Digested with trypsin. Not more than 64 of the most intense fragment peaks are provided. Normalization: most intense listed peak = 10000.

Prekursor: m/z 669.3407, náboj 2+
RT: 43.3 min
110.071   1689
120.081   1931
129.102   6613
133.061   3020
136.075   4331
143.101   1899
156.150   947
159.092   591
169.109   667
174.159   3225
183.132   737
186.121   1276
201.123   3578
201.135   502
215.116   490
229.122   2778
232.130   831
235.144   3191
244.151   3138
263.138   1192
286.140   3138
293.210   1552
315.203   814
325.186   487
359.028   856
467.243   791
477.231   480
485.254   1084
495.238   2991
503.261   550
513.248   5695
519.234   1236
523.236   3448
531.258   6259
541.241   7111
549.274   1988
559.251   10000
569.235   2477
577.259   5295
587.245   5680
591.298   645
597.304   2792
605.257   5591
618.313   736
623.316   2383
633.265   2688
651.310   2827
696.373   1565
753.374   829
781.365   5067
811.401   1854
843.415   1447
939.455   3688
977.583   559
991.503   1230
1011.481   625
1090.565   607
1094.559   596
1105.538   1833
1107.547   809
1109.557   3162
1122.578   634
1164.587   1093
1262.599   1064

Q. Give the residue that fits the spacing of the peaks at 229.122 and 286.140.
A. The step is 57.018; glycine (G) has residue mass 57.021 and matches it.

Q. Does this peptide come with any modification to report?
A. None to report.

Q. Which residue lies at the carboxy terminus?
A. Lysine, i.e. K.

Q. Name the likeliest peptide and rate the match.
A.
* VEGIQDFSFAPK | near certain

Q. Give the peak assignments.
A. 120.081 immonium F, 129.102 y1-H2O, 201.123 a2, 229.122 b2, 286.140 b3, 315.203 y3, 696.373 y6, 811.401 y7, 939.455 y8, 1109.557 y10

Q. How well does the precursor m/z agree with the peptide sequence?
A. Against the calculated m/z of 669.3404, the error is +0.4 ppm.

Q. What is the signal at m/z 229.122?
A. The ion b2 accounts for m/z 229.122: the first 2 residues (VE), charge 1+.

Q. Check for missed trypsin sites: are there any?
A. No.

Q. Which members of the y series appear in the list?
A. y3, y6, y7, y8 and y10.